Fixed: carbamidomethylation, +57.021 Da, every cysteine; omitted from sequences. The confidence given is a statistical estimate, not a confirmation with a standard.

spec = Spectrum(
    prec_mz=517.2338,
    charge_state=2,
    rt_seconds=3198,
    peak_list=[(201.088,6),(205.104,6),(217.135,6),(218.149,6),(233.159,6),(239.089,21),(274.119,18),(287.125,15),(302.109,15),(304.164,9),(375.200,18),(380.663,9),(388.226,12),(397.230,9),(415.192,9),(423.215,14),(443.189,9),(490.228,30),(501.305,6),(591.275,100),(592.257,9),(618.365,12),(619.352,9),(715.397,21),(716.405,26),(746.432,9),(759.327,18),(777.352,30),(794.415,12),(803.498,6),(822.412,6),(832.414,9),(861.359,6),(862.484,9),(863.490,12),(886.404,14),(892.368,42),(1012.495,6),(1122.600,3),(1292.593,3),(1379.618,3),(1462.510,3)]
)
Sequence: [Acetyl]-VDWTDAER
Posterior probability: 99%
Other candidates: -
Mods: acetylation on the N-terminus
Chemical formula: C44H64N12O17
Monoisotopic mass: 1032.4512 Da
Precursor mass error: +1.7 ppm
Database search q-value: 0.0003
Peak assignments: 201.088 (internal AE) | 304.164 (y2) | 375.200 (y3) | 380.663 (y6-NH3++) | 415.192 (a3) | 443.189 (b3) | 490.228 (y4) | 591.275 (y5) | 759.327 (y6-H2O) | 777.352 (y6) | 892.368 (y7)

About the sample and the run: The specimen is from Oncorhynchus mykiss. Sample conditions: material: posterior intestinal mucosa; treatment: mock exposure (sterile tryptic soya broth); time: 3 days post exposure; extract: FASP tryptic digest. The digest was prepared with trypsin. MS instrument: TripleTOF 5600.